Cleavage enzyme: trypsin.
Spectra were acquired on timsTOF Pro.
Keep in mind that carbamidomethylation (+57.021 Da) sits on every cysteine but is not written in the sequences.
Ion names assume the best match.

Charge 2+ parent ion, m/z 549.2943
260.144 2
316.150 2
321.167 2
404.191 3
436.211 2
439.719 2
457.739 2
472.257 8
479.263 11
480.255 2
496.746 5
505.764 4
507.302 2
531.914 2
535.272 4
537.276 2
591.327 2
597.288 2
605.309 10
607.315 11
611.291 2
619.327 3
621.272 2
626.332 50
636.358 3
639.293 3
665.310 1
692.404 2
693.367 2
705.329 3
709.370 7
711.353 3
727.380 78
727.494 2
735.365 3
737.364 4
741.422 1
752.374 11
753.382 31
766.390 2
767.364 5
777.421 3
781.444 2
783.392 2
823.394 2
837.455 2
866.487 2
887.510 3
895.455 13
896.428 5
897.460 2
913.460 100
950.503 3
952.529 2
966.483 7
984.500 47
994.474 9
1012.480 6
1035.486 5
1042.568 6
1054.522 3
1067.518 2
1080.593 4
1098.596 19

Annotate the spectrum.
479.263: y4
626.332: y5 +F
727.380: y6 +T
913.460: y7 +W
984.500: y8 +A
472.257: b4
619.327: b5 +F
709.370: y6-H2O
895.455: y7-H2O
896.428: y7-NH3
966.483: y8-H2O
591.327: a5

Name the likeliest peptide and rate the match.
#1 LAWTFGFQK, probability 99%

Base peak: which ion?
The ion y7 accounts for m/z 913.460: the last 7 residues (WTFGFQK), charge 1+.

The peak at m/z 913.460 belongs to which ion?
It is y7 at m/z 913.460: the last 7 residues (WTFGFQK), charge 1+.